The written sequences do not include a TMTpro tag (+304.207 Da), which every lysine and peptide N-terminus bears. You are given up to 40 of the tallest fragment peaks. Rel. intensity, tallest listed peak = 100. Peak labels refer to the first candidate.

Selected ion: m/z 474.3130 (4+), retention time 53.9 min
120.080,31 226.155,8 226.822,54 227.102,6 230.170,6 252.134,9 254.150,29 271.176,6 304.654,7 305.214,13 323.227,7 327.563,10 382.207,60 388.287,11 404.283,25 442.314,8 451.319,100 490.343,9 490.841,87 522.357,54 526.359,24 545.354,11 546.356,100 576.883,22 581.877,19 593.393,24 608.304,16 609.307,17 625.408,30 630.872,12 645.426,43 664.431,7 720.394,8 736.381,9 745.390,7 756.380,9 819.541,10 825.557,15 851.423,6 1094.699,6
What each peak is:
mz,ion
451.319,y1 +K
442.314,y2^2 +K
490.841,y3^2 +P
327.563,y3^3
526.359,y4^2 +A
576.883,y5^2 +T
625.408,y6^2 +P
404.283,b1 +V
546.356,b3 +AA
645.426,b4 +V
305.214,intact tag
Shortlist:
* VAAVPTAPKK, 99%
Elemental formula: C69[13C]21H155N15[15N]6O21
Precursor mass error: -0.2 ppm
Backbone bonds with an ion: 8 of 9
Taxon: Bdellovibrio bacteriovorus
Residues the ladder does not order: none

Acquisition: The origin of the sample is Bdellovibrio bacteriovorus HD100. Experimental condition: strain: HD100 and K-12 MG1655; material: cell pellet; genotype: wild type; medium: Ca/HEPES buffer. enzyme=trypsin. Analysis was carried out on Orbitrap Fusion Lumos.